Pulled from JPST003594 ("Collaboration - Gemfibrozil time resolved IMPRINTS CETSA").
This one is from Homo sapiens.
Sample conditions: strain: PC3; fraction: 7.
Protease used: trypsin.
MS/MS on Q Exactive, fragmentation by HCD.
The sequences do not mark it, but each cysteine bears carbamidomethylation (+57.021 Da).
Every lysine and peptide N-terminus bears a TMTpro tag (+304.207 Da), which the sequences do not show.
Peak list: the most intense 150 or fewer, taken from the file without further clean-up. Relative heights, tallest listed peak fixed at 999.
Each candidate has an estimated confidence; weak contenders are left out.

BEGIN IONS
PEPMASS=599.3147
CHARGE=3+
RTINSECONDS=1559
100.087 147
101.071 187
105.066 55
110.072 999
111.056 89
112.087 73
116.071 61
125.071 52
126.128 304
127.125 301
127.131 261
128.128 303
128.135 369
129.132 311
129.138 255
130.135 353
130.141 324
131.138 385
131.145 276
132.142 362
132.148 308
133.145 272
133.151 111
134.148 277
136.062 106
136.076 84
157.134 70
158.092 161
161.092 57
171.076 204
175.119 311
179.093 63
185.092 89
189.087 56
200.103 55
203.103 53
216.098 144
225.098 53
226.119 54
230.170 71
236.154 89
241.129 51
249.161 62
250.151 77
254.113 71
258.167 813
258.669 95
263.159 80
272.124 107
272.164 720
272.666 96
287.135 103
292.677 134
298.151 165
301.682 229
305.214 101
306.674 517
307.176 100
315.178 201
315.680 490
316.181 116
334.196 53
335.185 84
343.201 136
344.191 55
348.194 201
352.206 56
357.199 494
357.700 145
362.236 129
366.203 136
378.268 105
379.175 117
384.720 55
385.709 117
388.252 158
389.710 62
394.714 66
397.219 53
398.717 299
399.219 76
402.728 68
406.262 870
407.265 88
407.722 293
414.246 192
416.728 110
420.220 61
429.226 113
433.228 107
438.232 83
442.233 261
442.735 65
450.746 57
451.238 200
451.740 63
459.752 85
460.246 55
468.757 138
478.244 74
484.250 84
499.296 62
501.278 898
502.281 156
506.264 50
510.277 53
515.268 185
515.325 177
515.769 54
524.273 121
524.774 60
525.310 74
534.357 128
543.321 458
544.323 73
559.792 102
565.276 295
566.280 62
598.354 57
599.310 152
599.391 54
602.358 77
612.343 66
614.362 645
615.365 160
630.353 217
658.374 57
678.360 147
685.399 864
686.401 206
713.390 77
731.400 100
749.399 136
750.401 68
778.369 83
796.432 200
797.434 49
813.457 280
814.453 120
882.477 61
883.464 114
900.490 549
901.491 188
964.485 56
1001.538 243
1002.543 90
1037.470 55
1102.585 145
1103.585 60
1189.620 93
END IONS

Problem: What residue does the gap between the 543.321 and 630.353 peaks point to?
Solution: The observed gap, 87.032, agrees with the residue mass of serine (S), 87.032.

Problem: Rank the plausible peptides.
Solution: THSTTSQAISVGM[Oxidation]R
How sure: 0.99

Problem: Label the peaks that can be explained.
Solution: immonium Q 101.071, immonium H 110.072, immonium R-NH3 112.087, reporter ion 126.128, reporter ion 127.125, reporter ion 127.131, reporter ion 128.128, reporter ion 128.135, reporter ion 129.132, reporter ion 129.138, reporter ion 130.135, reporter ion 130.141, reporter ion 131.138, reporter ion 131.145, reporter ion 132.142, reporter ion 132.148, reporter ion 133.145, reporter ion 133.151, reporter ion 134.148, y1-NH3+ 158.092, internal ST-CO 161.092, internal ST-H2O 171.076, y1+ 175.119, internal TT-H2O 185.092, internal ST 189.087, internal QA 200.103, internal TT 203.103, internal SQ 216.098, internal HS 225.098, b2-H2O++ 263.159, b2++ 272.164, b2++ 13C 272.666, internal SQA 287.135, intact tag 305.214, b3-H2O++ 306.674, b3-H2O++ 13C 307.176, y3-CH4SO+ 315.178, b3++ 315.680, b3++ 13C 316.181, b4-H2O++ 357.199, b4-H2O++ 13C 357.700, b4++ 366.203, a1+ 378.268, y3+ 379.175, b1+ 406.262, b1+ 13C 407.265, b5-H2O++ 407.722, y4-CH4SO+ 414.246, b5++ 416.728, b6-H2O++ 451.238, b6-H2O++ 13C 451.740, b6++ 460.246, y4+ 478.244, y5-CH4SO+ 501.278, y5-CH4SO+ 13C 502.281, b7-H2O++ 515.268, a2+ 515.325, b7-H2O++ 13C 515.769, b7++ 524.273, b7++ 13C 524.774, b2-H2O+ 525.310, b2+ 543.321, b2+ 13C 544.323, b8++ 559.792, y5+ 565.276, y5+ 13C 566.280, a3+ 602.358, b3-H2O+ 612.343, y6-CH4SO+ 614.362, y6-CH4SO+ 13C 615.365, b3+ 630.353, y6+ 678.360, y7-CH4SO+ 685.399, y7-CH4SO+ 13C 686.401, b4-H2O+ 713.390, b4+ 731.400, y7+ 749.399, y7+ 13C 750.401, y8-CH4SO+ 813.457, y8-CH4SO+ 13C 814.453, y9-CH4SO+ 900.490, y9-CH4SO+ 13C 901.491, y9+ 964.485, y10-CH4SO+ 1001.538, y10-CH4SO+ 13C 1002.543, y11-CH4SO+ 1102.585, y11-CH4SO+ 13C 1103.585, y12-CH4SO+ 1189.620

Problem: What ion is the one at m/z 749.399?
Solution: m/z 749.399 is due to y7+, that is, the last 7 residues (AISVGMR), charge 1+.

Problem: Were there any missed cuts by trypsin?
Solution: None present.

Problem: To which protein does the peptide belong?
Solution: Zinc phosphodiesterase ELAC protein 2 (ELAC2, Q9BQ52), residues 701 to 714.